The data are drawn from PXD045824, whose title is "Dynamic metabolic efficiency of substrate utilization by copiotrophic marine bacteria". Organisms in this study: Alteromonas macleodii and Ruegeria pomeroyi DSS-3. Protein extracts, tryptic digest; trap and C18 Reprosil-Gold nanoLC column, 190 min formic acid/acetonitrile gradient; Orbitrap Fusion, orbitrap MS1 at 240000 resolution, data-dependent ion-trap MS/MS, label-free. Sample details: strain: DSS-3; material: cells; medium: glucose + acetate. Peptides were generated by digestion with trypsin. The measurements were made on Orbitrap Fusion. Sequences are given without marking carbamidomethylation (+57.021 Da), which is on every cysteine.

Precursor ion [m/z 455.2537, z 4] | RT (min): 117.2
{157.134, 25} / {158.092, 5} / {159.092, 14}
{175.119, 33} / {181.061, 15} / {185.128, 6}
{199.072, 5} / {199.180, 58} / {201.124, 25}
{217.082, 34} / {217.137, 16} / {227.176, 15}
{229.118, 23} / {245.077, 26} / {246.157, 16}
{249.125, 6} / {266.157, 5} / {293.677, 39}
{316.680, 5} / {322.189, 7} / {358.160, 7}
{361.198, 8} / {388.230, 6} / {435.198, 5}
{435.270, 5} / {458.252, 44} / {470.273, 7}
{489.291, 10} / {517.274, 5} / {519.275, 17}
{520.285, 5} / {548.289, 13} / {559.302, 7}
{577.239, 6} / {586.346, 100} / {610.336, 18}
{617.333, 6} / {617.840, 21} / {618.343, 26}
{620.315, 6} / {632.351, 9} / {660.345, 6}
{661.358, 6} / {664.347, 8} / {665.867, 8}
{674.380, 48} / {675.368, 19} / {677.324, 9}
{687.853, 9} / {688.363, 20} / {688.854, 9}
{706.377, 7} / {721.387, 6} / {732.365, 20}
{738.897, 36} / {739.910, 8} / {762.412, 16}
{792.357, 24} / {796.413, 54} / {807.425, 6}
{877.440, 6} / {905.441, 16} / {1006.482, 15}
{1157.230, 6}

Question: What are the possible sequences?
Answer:
* LLDELYRDLTPWRK, confident, 99%

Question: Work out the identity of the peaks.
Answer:
m/z 159.092: immonium W
m/z 199.180: a2
m/z 201.124: internal LD-CO
m/z 217.082: internal DE-CO
m/z 227.176: b2
m/z 229.118: internal LD
m/z 245.077: internal DE
m/z 293.677: y4²⁺
m/z 358.160: internal LDE
m/z 435.198: internal YRD
m/z 458.252: y7²⁺
m/z 489.291: y3
m/z 586.346: y4
m/z 617.840: y9²⁺
m/z 618.343: y9²⁺ isotope
m/z 665.867: y10-NH3²⁺
m/z 674.380: y10²⁺
m/z 738.897: y11²⁺
m/z 796.413: y12²⁺

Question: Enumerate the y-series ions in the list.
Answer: y3, y4, y7, y9, y10, y11 and y12.